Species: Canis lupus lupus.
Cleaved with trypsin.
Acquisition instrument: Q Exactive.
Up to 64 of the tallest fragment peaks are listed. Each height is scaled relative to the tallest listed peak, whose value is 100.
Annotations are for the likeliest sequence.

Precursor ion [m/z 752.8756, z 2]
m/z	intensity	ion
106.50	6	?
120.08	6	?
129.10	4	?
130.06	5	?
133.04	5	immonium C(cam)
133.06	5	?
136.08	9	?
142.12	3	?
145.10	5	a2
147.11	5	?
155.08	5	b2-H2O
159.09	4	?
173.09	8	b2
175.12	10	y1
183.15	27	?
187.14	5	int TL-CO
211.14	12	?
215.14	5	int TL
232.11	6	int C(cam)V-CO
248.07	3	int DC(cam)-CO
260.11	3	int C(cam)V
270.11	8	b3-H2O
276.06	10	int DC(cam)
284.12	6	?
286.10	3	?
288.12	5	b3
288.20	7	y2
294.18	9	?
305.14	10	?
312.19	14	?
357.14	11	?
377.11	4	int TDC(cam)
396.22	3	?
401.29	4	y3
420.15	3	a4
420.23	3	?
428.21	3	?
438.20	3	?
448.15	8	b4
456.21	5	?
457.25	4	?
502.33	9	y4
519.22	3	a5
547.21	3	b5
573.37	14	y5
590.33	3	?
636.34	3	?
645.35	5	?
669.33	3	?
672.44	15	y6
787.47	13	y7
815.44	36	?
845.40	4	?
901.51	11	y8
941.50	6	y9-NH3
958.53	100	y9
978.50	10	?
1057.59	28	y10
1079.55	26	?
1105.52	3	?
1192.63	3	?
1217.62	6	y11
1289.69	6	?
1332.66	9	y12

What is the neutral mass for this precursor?
Mass (neutral) 1503.737 Da, computed as (m/z − 1.00728) × 2.

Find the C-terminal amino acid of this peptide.
Residue: arginine (R).

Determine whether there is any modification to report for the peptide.
Yes, the following: carbamidomethylation on C4.

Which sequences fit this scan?
ATDC(cam)VGNDVATLLR [very high, 99%]

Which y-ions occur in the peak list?
y1, y2, y3, y4, y5, y6, y7, y8, y9, y10, y11 and y12.